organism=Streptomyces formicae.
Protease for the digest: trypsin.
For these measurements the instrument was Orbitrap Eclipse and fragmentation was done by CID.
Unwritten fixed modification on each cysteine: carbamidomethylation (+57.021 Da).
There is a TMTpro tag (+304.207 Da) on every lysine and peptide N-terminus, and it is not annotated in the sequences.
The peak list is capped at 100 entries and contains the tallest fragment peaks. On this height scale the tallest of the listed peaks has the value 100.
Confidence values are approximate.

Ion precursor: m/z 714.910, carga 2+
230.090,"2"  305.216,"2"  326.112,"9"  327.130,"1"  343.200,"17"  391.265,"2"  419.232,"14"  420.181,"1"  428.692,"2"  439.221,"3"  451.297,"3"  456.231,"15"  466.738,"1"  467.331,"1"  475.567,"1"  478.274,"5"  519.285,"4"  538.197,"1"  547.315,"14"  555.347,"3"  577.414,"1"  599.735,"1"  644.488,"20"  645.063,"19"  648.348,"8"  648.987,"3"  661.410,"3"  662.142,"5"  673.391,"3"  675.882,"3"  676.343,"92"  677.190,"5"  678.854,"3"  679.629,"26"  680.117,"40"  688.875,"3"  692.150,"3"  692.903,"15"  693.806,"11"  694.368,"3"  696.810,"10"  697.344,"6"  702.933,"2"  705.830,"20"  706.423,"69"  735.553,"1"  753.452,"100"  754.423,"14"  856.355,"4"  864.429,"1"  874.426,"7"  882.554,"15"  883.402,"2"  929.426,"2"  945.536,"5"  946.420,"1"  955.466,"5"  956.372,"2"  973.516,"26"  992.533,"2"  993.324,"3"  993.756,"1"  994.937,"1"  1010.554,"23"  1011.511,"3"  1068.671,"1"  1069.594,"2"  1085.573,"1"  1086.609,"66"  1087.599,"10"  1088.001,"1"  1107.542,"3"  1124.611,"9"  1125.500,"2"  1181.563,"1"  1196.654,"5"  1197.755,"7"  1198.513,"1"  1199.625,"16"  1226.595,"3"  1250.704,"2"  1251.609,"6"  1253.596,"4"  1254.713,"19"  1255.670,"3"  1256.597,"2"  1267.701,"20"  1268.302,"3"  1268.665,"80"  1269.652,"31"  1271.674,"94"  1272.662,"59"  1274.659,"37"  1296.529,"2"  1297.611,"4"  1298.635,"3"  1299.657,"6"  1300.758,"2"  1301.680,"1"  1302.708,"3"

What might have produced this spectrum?
NQEPTVLPAR, confident

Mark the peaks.
intact tag: 305.22
y3: 343.20
a1: 391.27
b2: 547.32
y5: 555.35
a3: 648.35
b3: 676.34
parent-NH3 2+: 706.42
y7: 753.45
b5: 874.43
b6: 973.52
y9-H2O: 992.53
y9: 1010.55
b7-NH3: 1069.59
b7: 1086.61
b7 iso1: 1087.60
b9: 1254.71